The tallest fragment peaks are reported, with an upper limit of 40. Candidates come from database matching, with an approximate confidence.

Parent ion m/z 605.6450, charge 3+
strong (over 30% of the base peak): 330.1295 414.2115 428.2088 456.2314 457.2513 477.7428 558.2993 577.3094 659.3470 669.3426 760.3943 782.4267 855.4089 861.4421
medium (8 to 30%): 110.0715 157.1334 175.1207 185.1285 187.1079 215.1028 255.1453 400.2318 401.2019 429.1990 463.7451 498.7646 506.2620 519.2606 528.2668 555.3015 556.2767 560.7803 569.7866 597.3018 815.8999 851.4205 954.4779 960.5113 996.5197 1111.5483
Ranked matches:
* LADDRFHVTTTTGGAPR (confidence 0.99)
Mods: none
Theoretical neutral mass: 1813.9071 Da
Intensity explained: 57%
Bond coverage: 10 of 16
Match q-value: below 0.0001
Precursor neutral mass: 1813.913 Da
Peaks accounted for:
110.07 Imm-H
157.13 a2
175.12 y1
185.13 b2
255.15 y2-NH3
400.23 y4
428.21 b7^2
457.25 y5
477.74 b8^2
519.26 b9-H2O^2
528.27 b9^2
558.30 y6
569.79 b10-H2O^2
659.35 y7
760.39 y8
815.90 y15^2
851.42 y16^2
855.41 b7
861.44 y9
954.48 b8
960.51 y10
Further peaks fit a co-eluting peptide: VDDVLNVSGHR/2 at m/z 605.81, with b2 215.10, b3 330.13, b4 429.20, y4 456.23, y5 555.30, y6 669.34, y7 782.43, y9 996.52, y10 1111.55

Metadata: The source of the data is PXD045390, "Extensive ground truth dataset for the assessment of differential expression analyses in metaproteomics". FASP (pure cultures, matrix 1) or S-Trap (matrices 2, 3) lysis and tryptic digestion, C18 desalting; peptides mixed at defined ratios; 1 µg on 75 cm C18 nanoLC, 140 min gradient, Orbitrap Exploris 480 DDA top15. Proteolysis: trypsin. Measured on Orbitrap Exploris 480 (HCD).